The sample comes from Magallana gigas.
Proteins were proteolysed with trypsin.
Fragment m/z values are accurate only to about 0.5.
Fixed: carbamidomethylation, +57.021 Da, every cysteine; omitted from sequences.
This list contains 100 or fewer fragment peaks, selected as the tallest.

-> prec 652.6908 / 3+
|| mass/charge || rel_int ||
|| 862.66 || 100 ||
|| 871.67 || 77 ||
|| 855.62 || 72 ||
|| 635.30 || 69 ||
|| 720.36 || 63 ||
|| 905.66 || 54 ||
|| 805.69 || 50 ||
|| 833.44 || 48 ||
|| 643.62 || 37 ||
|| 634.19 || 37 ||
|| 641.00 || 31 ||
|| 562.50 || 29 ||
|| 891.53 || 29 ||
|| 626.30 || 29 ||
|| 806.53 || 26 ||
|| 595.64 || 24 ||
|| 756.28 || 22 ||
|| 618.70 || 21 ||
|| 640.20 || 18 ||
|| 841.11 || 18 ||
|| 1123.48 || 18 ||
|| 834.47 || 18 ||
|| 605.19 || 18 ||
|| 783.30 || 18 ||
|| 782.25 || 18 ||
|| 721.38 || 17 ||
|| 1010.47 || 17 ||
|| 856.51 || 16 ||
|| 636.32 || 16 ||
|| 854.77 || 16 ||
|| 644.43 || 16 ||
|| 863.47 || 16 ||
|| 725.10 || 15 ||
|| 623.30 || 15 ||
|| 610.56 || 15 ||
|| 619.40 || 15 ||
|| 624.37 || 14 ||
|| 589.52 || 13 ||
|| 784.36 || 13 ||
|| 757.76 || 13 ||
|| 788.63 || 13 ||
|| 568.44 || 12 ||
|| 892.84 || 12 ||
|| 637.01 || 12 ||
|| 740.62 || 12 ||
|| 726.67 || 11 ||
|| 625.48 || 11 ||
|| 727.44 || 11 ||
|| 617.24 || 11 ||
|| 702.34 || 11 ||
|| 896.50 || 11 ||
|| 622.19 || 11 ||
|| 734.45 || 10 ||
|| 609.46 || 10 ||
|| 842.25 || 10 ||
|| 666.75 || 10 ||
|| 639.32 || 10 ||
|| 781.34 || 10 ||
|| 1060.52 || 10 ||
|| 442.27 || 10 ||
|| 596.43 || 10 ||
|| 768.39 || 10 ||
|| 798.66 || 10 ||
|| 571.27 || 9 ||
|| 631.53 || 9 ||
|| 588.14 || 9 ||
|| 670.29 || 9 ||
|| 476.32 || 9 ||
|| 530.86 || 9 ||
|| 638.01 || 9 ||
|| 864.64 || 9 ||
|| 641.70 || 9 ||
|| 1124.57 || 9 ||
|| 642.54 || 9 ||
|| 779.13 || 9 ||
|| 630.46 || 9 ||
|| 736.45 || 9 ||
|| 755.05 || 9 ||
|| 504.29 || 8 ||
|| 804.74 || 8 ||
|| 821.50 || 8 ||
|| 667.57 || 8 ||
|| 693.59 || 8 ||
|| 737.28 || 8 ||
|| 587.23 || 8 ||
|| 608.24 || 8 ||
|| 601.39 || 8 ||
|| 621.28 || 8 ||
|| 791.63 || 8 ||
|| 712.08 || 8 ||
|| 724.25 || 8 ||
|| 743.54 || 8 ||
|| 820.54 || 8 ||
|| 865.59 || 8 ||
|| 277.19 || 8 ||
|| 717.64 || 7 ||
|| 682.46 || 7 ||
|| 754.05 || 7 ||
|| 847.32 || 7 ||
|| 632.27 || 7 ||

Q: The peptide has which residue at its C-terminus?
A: Lysine (K).

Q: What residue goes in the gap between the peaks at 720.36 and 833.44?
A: Delta = 113.08; match: leucine or isoleucine (L/I) (residue mass 113.08).

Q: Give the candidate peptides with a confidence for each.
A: DVGGLEVLINLLDTEEVK
Reliability: very strong

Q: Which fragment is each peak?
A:
ion	m/z
b5	442.27
y4	504.29
y9++	530.86
b11++	562.50
b6	571.27
y5	605.19
b12++	618.70
y11++	643.62
b7	670.29
y12++	693.59
y6	720.36
y6 13C	721.38
y13++	757.76
b8	783.30
b15++	791.63
y7	833.44
y7 13C	834.47
b16++	855.62
y16++	871.67
b9 or b17-H2O++	896.50
b17++	905.66
b10	1010.47
y9	1060.52
b11	1123.48
b11 13C	1124.57

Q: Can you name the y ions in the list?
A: y4, y5, y6, y7, y9, y11, y12, y13 and y16.

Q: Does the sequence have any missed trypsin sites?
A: Zero missed sites.